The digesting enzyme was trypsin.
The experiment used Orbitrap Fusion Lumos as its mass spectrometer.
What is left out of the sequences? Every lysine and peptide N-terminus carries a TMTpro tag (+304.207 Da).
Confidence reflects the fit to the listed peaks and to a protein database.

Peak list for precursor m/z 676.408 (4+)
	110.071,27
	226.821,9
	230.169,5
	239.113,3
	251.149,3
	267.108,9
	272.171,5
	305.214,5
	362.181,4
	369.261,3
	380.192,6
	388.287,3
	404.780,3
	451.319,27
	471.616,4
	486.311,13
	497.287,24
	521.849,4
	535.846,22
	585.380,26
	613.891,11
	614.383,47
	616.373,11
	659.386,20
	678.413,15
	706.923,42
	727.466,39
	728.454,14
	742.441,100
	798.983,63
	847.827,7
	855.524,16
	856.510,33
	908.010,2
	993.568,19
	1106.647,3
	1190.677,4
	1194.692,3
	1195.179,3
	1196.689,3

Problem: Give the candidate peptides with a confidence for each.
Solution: KAYVVGEGALIHELYK, firm

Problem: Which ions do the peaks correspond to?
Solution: immonium H 110.071, internal HE-CO 239.113, internal IH 251.149, internal HE 267.108, whole tag 305.214, internal IHE-H2O 362.181, b1 2+ 369.261, internal IHE 380.192, b2 2+ 404.780, y1 451.319, b3 2+ 486.311, y5 2+ 497.287, b4 2+ 535.846, b5 2+ 585.380, b6 2+ 613.891, y2 614.383, b12 3+ 616.373, b13 3+ 659.386, b7 2+ 678.413, b8 2+ 706.923, y3 727.466, b9 2+ 742.441, b10 2+ 798.983, b11 2+ 855.524, y4 856.510, y5 993.568, y6 1106.647

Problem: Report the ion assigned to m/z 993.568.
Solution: mz=993.568; ion=y5; description=the last 5 residues (HELYK), charge 1+

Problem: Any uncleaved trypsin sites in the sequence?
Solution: Missed after K1; count 1.

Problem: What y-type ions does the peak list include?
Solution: y1, y2, y3, y4, y5 and y6.